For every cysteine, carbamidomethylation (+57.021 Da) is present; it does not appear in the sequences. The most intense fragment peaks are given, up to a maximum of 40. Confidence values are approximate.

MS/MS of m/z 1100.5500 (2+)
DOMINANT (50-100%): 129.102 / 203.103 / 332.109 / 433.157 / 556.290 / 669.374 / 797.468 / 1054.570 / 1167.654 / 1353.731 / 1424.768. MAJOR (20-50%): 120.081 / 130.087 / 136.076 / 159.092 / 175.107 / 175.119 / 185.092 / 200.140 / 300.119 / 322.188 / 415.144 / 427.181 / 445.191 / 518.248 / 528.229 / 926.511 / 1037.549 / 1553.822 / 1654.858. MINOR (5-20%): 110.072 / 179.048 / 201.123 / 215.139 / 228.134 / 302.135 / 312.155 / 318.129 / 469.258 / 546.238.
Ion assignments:
m/z 120.081: imm. F
m/z 159.092: imm. W
m/z 175.107: a2
m/z 175.119: y1
m/z 185.092: b2-H2O
m/z 201.123: int LS
m/z 203.103: b2
m/z 215.139: int LT
m/z 300.119: b3-H2O
m/z 302.135: int TEA
m/z 318.129: b3
m/z 322.188: y2
m/z 332.109: int TDD
m/z 415.144: b4-H2O
m/z 433.157: b4
m/z 445.191: int TDDL
m/z 469.258: y3
m/z 518.248: a5
m/z 528.229: b5-H2O
m/z 546.238: b5
m/z 556.290: y4
m/z 669.374: y5
m/z 797.468: y6
m/z 926.511: y7
m/z 1037.549: y8-NH3
m/z 1054.570: y8
m/z 1167.654: y9
m/z 1353.731: y10
m/z 1424.768: y11
m/z 1553.822: y12
m/z 1654.858: y13
Likeliest peptide: TTDDLTEAWLQEKLSFFR 0.99
Modifications: none
Chemical formula: C100H150N24O32
Monoisotopic mass: 2199.0848 Da
Precursor error: +0.3 ppm
Explained intensity: 84%
Backbone bonds with an ion: 16 of 17
Precursor neutral mass: 2199.085 Da
Order not shown by the fragments: none

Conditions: The sample under study is from Homo sapiens. Experimental condition: material: peripheral blood mononuclear cells; treatment: inflammatory stimulation; extract: cytoplasmic protein fraction; method: Q Exactive, shotgun LC-MS/MS. Cleavage enzyme: trypsin. Frag. method: HCD.